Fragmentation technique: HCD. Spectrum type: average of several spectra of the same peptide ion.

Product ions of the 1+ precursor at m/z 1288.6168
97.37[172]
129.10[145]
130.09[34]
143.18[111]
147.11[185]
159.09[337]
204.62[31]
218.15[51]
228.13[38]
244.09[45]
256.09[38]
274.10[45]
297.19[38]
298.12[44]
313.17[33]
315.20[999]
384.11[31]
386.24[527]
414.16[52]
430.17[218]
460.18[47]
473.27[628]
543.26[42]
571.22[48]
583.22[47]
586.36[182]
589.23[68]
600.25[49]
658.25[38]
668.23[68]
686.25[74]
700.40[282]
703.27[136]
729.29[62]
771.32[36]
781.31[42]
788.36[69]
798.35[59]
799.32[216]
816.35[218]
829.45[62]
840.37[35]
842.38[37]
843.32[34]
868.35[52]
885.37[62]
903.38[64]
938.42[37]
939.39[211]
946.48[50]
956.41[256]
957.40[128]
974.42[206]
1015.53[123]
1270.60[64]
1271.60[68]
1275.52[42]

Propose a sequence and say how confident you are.
GSEWENLSAPAK, probability 99%

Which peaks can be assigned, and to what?
129.10 -> y1-H2O; 147.11 -> y1; 159.09 -> imm. W; 218.15 -> y2; 228.13 -> internal-NL; 244.09 -> internal-EN; 274.10 -> b3; 297.19 -> y3-H2O; 315.20 -> y3; 386.24 -> y4; 430.17 -> internal-WEN; 460.18 -> b4; 473.27 -> y5; 543.26 -> internal-WENL; 586.36 -> y6; 589.23 -> b5; 686.25 -> b6-NH3; 700.40 -> y7; 703.27 -> b6; 788.36 -> a7; 798.35 -> b7-H2O; 799.32 -> b7-NH3; 816.35 -> b7; 829.45 -> y8; 885.37 -> b8-H2O; 903.38 -> b8; 956.41 -> b9-H2O; 957.40 -> b9-NH3; 974.42 -> b9; 1015.53 -> y9; 1270.60 -> prec-H2O; 1271.60 -> prec-NH3

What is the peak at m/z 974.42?
The peak at m/z 974.42 comes from b9, that is, the first 9 residues (GSEWENLSA), charge 1+.

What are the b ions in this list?
b3, b4, b5, b6, b7, b8 and b9.

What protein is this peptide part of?
Protein-export membrane protein SecG (secG, P0AG99), residues 81 to 92.

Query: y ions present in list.
y1, y2, y3, y4, y5, y6, y7, y8 and y9.